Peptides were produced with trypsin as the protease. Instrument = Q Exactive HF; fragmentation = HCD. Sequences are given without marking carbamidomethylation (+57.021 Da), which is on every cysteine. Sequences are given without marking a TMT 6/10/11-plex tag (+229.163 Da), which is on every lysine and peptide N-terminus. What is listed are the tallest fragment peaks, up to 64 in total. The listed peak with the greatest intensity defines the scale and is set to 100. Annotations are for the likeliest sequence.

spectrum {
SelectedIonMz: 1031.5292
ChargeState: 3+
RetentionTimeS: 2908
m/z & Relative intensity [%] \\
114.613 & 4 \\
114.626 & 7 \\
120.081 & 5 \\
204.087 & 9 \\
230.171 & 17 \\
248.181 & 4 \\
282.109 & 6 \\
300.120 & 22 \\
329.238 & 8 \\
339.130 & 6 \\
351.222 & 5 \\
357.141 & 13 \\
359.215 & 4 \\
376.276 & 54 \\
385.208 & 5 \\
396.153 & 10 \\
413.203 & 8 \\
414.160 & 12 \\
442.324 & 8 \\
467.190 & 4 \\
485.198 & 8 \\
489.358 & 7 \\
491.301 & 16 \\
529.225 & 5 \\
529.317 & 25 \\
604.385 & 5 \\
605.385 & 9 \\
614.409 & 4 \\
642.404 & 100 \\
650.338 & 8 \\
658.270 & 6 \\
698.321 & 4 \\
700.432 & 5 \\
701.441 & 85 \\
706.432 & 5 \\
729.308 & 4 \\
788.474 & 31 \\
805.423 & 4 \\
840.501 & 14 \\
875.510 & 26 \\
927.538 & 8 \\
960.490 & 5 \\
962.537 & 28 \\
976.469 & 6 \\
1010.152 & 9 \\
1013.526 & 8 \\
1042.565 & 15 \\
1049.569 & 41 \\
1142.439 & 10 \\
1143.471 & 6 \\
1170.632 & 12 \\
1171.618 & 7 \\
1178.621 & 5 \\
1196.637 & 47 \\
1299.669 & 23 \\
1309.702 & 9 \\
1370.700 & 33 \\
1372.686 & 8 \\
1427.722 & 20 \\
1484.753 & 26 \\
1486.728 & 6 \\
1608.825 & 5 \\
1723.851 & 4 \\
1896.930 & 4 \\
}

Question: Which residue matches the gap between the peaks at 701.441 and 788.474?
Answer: The spacing of 87.033 matches serine (S), whose residue mass is 87.032.

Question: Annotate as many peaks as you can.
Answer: 376.276 y1; 491.301 y2; 604.385 y3; 701.441 y4; 351.222 y4(2+); 788.474 y5; 875.510 y6; 962.537 y7; 1049.569 y8; 1196.637 y9; 1309.702 y10; 1608.825 y13; 359.215 b1; 529.317 b3; 642.404 b4; 840.501 b6; 927.538 b7; 1042.565 b8; 1170.632 b9; 1299.669 b10; 1370.700 b11; 1427.722 b12; 1484.753 b13; 1896.930 b17; 1178.621 y9-18; 614.409 a4; 282.109 internal PSD-18; 300.120 internal PSD; 357.141 internal GPSD; 385.208 internal SSPL; 413.203 internal PSDI; 529.225 internal PTSDQ; 658.270 internal PTSDQE; 120.081 imm F; 230.171 intact tag

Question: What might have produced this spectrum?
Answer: EGLLPTSDQEAGGPSDIFSSSSPLDK
Confidence: 99%

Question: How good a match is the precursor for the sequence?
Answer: Expected m/z 1031.5274; deviation +1.8 ppm.

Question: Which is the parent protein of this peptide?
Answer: WASH complex subunit 2 (Washc2, Q80X08), residues 759 to 784 (shared; other genes: 2).

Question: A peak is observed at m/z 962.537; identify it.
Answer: Ion y7 is the peak at m/z 962.537: the last 7 residues (SSSPLDK), charge 1+.

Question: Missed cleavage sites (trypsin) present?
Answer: No site was missed.